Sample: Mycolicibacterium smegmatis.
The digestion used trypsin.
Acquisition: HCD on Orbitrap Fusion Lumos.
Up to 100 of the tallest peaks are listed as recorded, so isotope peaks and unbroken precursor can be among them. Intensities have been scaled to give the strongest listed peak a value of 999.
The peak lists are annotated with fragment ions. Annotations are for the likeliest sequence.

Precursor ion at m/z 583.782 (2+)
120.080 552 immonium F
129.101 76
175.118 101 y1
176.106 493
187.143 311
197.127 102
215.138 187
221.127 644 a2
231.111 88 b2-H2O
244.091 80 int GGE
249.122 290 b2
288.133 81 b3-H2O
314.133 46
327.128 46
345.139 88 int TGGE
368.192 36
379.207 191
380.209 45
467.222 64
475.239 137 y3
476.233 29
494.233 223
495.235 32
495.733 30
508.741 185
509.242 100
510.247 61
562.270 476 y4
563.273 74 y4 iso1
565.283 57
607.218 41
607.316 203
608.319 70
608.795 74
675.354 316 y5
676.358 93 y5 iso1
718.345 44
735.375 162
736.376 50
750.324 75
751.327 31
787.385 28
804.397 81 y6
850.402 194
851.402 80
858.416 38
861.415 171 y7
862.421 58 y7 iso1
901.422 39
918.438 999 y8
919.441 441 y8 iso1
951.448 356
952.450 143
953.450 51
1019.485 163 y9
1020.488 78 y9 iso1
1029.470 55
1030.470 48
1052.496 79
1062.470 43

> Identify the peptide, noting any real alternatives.
- FTGGELSWNR	confident, 99%
Likely also present: LTTDQLDGFR (2+, m/z 583.30): b2 215.138, y3 379.207, y4 494.233, y5 607.316, y6 735.375, y7 850.402, y8 951.448, y9 1052.496